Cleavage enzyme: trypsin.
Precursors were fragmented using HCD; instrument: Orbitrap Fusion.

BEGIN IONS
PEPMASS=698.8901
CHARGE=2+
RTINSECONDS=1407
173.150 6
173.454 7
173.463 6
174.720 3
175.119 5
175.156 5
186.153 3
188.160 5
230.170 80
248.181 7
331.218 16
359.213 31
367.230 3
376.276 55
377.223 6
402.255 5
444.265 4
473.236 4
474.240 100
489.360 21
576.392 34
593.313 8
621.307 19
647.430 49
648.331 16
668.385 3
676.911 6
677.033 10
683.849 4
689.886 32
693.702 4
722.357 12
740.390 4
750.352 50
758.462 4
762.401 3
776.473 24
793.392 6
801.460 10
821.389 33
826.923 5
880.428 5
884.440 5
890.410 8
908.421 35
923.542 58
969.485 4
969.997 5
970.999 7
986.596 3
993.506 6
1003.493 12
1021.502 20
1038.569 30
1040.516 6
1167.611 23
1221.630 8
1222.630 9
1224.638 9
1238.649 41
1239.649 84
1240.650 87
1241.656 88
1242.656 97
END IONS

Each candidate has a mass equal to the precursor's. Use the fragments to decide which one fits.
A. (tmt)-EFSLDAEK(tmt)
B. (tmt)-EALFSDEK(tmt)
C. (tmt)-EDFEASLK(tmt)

Choose C, (tmt)-EDFEASLK(tmt). Matched b and y ions per candidate: 5 for A, 4 for B and 14 for C.

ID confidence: 0.99
Labelled peaks: 230.170: tag ion; 331.218: a1; 359.213: b1; 376.276: y1; 474.240: b2; 489.360: y2; 576.392: y3; 593.313: a3; 621.307: b3; 647.430: y4; 689.886: p-H2O 2+; 722.357: a4; 750.352: b4; 758.462: y5-H2O; 776.473: y5; 793.392: a5; 821.389: b5; 880.428: a6; 890.410: b6-H2O; 908.421: b6; 923.542: y6; 993.506: a7; 1003.493: b7-H2O; 1021.502: b7; 1038.569: y7